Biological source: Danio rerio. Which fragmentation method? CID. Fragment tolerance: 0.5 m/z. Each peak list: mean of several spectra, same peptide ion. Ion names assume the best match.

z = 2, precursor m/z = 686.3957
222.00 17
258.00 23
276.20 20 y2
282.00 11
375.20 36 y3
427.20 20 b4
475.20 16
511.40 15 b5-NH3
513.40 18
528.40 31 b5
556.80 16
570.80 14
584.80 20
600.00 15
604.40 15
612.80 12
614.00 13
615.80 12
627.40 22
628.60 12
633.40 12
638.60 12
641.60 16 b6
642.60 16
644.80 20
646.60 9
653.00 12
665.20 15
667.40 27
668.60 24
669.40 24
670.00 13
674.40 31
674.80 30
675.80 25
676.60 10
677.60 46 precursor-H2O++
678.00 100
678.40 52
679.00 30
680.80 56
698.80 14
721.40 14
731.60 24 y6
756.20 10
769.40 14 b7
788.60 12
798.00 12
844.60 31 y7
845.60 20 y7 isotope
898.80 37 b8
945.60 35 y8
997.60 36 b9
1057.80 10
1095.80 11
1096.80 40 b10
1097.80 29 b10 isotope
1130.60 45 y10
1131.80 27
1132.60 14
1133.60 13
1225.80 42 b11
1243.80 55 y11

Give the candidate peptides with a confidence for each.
{"KLGQTLQEVVEK": "high"}

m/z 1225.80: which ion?
The m/z 1225.80 peak is b11, meaning the first 11 residues (KLGQTLQEVVE), charge 1+.

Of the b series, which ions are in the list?
b4, b5, b6, b7, b8, b9, b10 and b11.

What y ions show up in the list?
y2, y3, y6, y7, y8, y10 and y11.